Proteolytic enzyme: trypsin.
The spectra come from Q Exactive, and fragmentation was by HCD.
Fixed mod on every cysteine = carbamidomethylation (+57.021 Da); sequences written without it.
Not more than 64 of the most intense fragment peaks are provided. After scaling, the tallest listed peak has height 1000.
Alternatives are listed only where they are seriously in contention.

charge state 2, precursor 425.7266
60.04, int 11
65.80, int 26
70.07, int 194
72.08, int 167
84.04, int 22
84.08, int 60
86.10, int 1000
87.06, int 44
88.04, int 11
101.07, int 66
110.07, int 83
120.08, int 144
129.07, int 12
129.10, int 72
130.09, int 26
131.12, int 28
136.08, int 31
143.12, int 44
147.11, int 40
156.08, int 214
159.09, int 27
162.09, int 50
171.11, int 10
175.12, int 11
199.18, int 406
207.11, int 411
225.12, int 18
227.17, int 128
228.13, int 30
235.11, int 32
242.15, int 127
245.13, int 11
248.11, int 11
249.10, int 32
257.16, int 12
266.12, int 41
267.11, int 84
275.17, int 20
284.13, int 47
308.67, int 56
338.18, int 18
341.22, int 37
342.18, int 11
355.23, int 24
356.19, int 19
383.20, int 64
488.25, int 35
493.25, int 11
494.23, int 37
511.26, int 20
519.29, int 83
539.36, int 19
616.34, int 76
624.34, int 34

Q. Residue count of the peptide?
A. Number of residues: 7.

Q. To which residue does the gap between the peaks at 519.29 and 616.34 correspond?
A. The separation is 97.05, consistent with proline (P) at residue mass 97.05.

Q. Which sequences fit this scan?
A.
  SFPPFQK	0.90

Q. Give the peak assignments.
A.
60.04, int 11 [a1]
65.80, int 26 [unknown]
70.07, int 194 [Imm-P]
72.08, int 167 [unknown]
84.04, int 22 [Imm-Q-NH3]
84.08, int 60 [Imm-K-NH3]
86.10, int 1000 [unknown]
87.06, int 44 [unknown]
88.04, int 11 [unknown]
101.07, int 66 [Imm-Q]
110.07, int 83 [unknown]
120.08, int 144 [Imm-F]
129.07, int 12 [unknown]
129.10, int 72 [y1-H2O]
130.09, int 26 [y1-NH3]
131.12, int 28 [unknown]
136.08, int 31 [unknown]
143.12, int 44 [unknown]
147.11, int 40 [y1]
156.08, int 214 [unknown]
159.09, int 27 [unknown]
162.09, int 50 [unknown]
171.11, int 10 [unknown]
175.12, int 11 [unknown]
199.18, int 406 [unknown]
207.11, int 411 [a2]
225.12, int 18 [unknown]
227.17, int 128 [unknown]
228.13, int 30 [unknown]
235.11, int 32 [b2]
242.15, int 127 [unknown]
245.13, int 11 [unknown]
248.11, int 11 [unknown]
249.10, int 32 [unknown]
257.16, int 12 [y2-H2O]
266.12, int 41 [unknown]
267.11, int 84 [unknown]
275.17, int 20 [y2]
284.13, int 47 [unknown]
308.67, int 56 [y5^2]
338.18, int 18 [unknown]
341.22, int 37 [unknown]
342.18, int 11 [int(FPP)]
355.23, int 24 [unknown]
356.19, int 19 [unknown]
383.20, int 64 [unknown]
488.25, int 35 [unknown]
493.25, int 11 [unknown]
494.23, int 37 [unknown]
511.26, int 20 [unknown]
519.29, int 83 [y4]
539.36, int 19 [unknown]
616.34, int 76 [y5]
624.34, int 34 [unknown]

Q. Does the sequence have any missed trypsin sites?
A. Zero missed sites.

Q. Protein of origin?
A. 2,4-dienoyl-CoA reductase [(3E)-enoyl-CoA-producing], mitochondrial (DECR1, A0A4X1UDE2), residues 67 to 73 (other genes whose proteins hold it: 2).